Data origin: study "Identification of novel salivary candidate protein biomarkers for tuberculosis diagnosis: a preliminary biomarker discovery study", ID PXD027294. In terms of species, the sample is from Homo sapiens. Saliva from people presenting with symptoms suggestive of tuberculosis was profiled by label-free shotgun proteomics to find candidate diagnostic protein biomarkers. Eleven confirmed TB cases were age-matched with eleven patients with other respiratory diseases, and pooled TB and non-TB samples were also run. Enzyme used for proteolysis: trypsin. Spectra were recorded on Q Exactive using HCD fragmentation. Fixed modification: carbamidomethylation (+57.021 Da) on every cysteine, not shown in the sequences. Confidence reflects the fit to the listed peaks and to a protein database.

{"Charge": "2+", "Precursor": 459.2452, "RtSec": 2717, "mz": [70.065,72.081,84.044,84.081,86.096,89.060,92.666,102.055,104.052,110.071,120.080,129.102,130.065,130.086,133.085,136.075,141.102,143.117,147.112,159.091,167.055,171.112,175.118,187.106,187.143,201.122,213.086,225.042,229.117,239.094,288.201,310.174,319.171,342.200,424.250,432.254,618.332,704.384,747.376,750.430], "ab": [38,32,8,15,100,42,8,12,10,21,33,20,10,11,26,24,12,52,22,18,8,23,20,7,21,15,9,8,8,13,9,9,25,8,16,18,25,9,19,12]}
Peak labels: {"y1 +K": 147.11, "y3 +K(+43.01)N": 432.25, "y4 +W": 618.33, "y5 +E": 747.38, "b2 +GL": 171.11, "y1-H2O": 129.10, "y1-NH3": 130.09, "a2": 143.12, "imm. E-H2O": 84.04, "imm. K-NH3": 84.08, "imm. L/I": 86.10, "imm. E": 102.06, "imm. W": 159.09}
Proposed peptide: GLEWK(+43.01)NK
Match confidence: 90%
Mods: carbamylation on K5 | Elemental formula: C41H64N12O12 | Calculated mass: 916.4767 Da | Mass error: -0.9 ppm | Cleavages seen: 4 of 6 | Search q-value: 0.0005 | From protein: Ankyrin repeat domain-containing protein 30B (ANKRD30B, Q9BXX2) | Location: 930-936 | Neutral mass: 916.476 Da